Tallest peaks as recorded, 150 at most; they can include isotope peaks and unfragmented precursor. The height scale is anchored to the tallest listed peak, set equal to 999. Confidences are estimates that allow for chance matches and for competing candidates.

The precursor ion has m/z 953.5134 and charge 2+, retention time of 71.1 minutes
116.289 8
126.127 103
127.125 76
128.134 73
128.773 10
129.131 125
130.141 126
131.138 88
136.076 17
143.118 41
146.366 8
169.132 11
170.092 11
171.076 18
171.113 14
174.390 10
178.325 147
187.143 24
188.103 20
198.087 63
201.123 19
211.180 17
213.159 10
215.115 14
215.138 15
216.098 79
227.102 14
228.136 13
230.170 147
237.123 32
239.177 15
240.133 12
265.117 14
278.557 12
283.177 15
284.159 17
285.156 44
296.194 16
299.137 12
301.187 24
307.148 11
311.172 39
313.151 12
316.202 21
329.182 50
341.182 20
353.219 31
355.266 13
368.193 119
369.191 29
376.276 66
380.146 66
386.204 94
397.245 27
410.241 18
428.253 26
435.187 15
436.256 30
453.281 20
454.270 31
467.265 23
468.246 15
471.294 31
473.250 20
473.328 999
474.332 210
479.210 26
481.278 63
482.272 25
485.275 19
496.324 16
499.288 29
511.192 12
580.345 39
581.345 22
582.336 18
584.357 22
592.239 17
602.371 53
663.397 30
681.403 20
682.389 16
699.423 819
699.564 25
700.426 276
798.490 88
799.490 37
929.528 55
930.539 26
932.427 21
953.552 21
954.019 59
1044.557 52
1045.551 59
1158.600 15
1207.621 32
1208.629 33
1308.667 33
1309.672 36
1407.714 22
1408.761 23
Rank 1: GINTLVTYDMVPEPK[+229.1629]
Match confidence: almost certain, 99%
Molecular formula: C83[13C]4H141N18[15N]O26S
Calculated mass: 1905.0120 Da
Explained intensity: 79%
Bonds covered: 12 of 14
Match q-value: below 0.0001
From protein: Cytochrome c oxidase subunit 5A, mitochondrial (COX5A, P20674)
Residues: 73-87
Taxon: Homo sapiens
Residues whose order the peaks leave open: G1-I2, T7-Y8
Interpreted peaks:
- reporter, 126.127
- reporter, 127.125
- reporter, 128.134
- reporter, 129.131
- reporter, 130.141
- reporter, 131.138
- immonium Y, 136.076
- a2, 143.118
- b2, 171.113
- internal TL-CO, 187.143
- internal NT-CO, 188.103
- internal NT-H2O, 198.087
- internal VT, 201.123
- internal LV, 213.159
- internal TL, 215.138
- internal NT, 216.098
- internal PE, 227.102
- internal IN, 228.136
- intact tag, 230.170
- internal TY-CO, 237.123
- internal TY, 265.117
- b3, 285.156
- internal INT-H2O, 311.172
- internal INT, 329.182
- b4-H2O, 368.193
- y1, 376.276
- internal TYD, 380.146
- b4, 386.204
- internal NTLV, 428.253
- a5, 471.294
- y2, 473.328
- y2 isotope, 474.332
- internal VTYD, 479.210
- b5-H2O, 481.278
- b5, 499.288
- b6-H2O, 580.345
- b6-H2O isotope, 581.345
- y3-H2O, 584.357
- y3, 602.371
- y4, 699.423
- y4 isotope, 700.426
- y5, 798.490
- y5 isotope, 799.490
- y6, 929.528
- y6 isotope, 930.539
- y7, 1044.557
- y9, 1308.667
- y9 isotope, 1309.672

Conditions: Sample origin: Homo sapiens. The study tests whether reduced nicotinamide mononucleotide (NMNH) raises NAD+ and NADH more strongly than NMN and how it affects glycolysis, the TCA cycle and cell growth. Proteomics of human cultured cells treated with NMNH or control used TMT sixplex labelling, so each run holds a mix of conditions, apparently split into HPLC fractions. Recorded for this sample: material: cultured cells. Peptides were generated by digestion with trypsin. Fragment spectra were generated by HCD and measured on Orbitrap Fusion Lumos.